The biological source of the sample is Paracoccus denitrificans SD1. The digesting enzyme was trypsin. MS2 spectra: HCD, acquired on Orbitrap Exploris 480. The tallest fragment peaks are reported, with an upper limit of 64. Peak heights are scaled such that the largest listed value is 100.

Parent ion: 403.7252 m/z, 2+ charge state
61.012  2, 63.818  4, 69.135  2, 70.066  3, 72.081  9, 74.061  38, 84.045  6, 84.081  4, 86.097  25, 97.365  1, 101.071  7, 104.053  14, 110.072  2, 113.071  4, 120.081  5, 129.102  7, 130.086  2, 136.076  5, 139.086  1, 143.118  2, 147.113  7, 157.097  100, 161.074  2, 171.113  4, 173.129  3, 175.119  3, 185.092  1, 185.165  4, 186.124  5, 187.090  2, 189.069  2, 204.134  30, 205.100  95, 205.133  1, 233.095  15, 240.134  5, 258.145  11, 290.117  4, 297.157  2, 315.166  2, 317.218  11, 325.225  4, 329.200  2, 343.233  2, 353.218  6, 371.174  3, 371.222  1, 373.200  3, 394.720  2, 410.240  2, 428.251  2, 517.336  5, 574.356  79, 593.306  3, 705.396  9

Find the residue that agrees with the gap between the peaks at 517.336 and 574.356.
The separation is 57.020, consistent with glycine (G) at residue mass 57.021.

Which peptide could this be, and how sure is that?
TMGLSIGK [firm, 99%]

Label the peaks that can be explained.
- a1, 74.061
- immonium K-NH3, 84.081
- immonium L/I, 86.097
- immonium M, 104.053
- y1-H2O, 129.102
- y1-NH3, 130.086
- int GL-CO, 143.118
- y1, 147.113
- int MG-CO, 161.074
- int GL, 171.113
- y2-H2O, 186.124
- int MG, 189.069
- y2, 204.134
- a2, 205.100
- b2, 233.095
- int GLS-H2O, 240.134
- int GLS, 258.145
- b3, 290.117
- y3, 317.218
- parent-H2O(2+), 394.720
- y5, 517.336
- y6, 574.356
- y7, 705.396

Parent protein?
Threonine synthase (Pden_4315, A1BA35), residues 268 to 275.

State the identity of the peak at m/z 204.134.
The peak at m/z 204.134 is the ion y2, which here means the last 2 residues (GK), charge 1+.

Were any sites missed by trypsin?
Zero.